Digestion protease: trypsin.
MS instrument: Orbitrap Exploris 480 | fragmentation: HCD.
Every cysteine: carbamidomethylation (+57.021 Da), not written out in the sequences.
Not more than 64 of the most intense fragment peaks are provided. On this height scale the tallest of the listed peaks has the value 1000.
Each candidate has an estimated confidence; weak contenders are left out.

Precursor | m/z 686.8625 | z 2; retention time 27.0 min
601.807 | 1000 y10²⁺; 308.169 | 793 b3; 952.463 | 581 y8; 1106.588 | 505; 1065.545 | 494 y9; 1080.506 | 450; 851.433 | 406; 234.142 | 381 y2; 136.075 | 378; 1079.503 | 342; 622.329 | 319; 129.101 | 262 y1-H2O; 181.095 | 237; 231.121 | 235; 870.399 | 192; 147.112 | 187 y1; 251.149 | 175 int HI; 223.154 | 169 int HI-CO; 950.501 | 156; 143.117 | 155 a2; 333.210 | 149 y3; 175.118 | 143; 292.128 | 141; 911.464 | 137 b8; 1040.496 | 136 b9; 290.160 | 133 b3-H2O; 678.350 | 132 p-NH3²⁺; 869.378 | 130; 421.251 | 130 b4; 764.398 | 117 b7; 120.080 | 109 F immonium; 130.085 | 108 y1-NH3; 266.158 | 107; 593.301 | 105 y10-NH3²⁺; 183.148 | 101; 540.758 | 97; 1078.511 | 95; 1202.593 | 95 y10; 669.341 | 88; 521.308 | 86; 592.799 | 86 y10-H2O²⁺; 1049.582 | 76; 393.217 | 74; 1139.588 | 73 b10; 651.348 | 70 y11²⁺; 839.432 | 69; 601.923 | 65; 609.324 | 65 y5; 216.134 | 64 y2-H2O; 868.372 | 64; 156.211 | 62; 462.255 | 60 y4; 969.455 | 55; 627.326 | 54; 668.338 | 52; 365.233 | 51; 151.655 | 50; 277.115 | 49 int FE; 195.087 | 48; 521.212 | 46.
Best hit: AVHINTQFEVSK
Confidence: 99%
Also possible: none in contention
Monoisotopic mass: 1371.7147 Da; Mass error: -3.1 ppm; Matched intensity: 55%; Cleavages seen: 9 of 11; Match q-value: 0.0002; Order taken from the database: N5-Q7